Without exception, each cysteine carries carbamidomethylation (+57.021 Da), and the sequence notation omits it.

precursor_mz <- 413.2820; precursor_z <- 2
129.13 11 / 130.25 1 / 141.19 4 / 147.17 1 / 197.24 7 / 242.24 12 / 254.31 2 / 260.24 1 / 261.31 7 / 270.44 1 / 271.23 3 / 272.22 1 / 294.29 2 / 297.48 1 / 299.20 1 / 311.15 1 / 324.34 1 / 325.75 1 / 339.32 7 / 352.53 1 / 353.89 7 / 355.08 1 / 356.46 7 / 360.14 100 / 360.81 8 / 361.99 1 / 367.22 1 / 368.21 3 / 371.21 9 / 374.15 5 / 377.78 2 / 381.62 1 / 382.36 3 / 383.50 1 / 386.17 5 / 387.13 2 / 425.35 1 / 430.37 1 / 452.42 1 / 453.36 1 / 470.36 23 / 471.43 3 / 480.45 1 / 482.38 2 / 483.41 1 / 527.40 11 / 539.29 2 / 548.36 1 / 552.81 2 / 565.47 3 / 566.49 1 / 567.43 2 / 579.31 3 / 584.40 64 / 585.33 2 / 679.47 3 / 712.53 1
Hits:
1) LKPLLNK: 99%
Elemental formula: C39H72N10O9; Calculated monoisotopic mass: 824.5484 Da; Intensity explained: 39%; Bonds covered: 5 of 6
Assignments:
y5: 584.40
y4-NH3: 470.36
b2: 242.24
y1-H2O: 129.13
b3: 339.32
y2: 261.31
y3: 374.15
b6: 679.47
y4-NH3+i: 471.43
b5: 565.47
y5+i: 585.33

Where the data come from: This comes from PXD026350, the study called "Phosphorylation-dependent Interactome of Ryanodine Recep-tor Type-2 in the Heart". Species of origin: Mus musculus. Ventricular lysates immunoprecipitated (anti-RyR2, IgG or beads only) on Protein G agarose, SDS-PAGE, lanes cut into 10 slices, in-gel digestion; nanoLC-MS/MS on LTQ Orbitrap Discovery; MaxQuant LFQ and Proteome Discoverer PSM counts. Proteolysis was carried out with trypsin. Instrument used: LTQ Orbitrap Discovery. Fragmentation used: CID. Fragment m/z values are accurate only to about 0.5.